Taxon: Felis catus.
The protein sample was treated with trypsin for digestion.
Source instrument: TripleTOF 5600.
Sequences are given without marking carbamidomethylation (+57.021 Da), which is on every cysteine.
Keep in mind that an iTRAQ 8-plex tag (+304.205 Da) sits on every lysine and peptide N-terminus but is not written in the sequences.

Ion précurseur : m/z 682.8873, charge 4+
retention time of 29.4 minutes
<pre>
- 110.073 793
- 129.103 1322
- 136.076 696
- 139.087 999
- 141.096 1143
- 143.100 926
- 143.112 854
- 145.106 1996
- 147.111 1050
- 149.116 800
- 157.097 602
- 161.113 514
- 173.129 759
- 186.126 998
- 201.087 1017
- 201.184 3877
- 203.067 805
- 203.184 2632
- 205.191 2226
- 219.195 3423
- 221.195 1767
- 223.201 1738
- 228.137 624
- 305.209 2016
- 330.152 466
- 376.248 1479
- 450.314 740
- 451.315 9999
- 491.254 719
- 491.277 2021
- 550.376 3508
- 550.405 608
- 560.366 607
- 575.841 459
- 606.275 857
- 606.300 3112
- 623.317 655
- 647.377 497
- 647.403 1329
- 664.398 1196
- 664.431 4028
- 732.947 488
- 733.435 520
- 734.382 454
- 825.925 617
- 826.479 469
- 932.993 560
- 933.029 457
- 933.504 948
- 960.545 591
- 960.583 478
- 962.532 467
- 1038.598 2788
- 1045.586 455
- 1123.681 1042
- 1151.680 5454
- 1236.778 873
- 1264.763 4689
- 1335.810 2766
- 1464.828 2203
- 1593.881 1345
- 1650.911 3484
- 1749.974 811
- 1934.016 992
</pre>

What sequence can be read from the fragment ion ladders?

The precursor, m/z 682.8873 with charge state 4+, has neutral mass 2727.520 Da.

Take water plus a proton (19.018) as the start and read the y series from the C-terminus:
y1 451.315: +432.297 = K(+304.21)
y2 550.376: +99.061 = V
y3 664.431: +114.055 = N
Mass difference, last y ion to MH+: 2064.10 = residues left unassigned

b series, read from the N-terminus, beginning at a proton (1.007):
b1 376.248: +375.241 = A with the terminal +304.21
b2 491.277: +115.029 = D
b3 606.300: +115.023 = D
b4 1038.598: +432.298 = K(+304.21)
b5 1151.680: +113.082 = L/I
b6 1264.763: +113.083 = L/I
b7 1335.810: +71.047 = A
b9 1593.881: +258.071 = possibly E + E
b10 1650.911: +57.030 = G
b11 1749.974: +99.063 = V

From b 1749.974, y 664.431 and the neutral mass: 315.13 = maybe E + W; order not shown

Together the steps give ADDKLLA[258.071]GV[315.13]NVK, with each open stretch written as its mass. Leu and Ile weigh the same, so both are written L.

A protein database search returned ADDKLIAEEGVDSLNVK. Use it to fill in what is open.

The gap of 258.071 is EE, calculated 258.085.
The gap of 315.13 is DSL, calculated 315.143.
Peptide mass: 2727.542 Da (calculated).

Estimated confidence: very strong, 99%
Assignments: 129.103 int(GV-CO), 157.097 int(GV), 201.087 int(AE), 203.067 int(DS), 305.209 tag ion, 376.248 b1, 451.315 y1, 491.277 b2, 550.376 y2, 606.300 b3, 647.403 y3-NH3, 664.431 y3, 932.993 b12^2, 962.532 y6-NH3, 1038.598 b4, 1123.681 a5, 1151.680 b5, 1236.778 a6, 1264.763 b6, 1335.810 b7, 1464.828 b8, 1593.881 b9, 1650.911 b10, 1749.974 b11, 1934.016 b13-H2O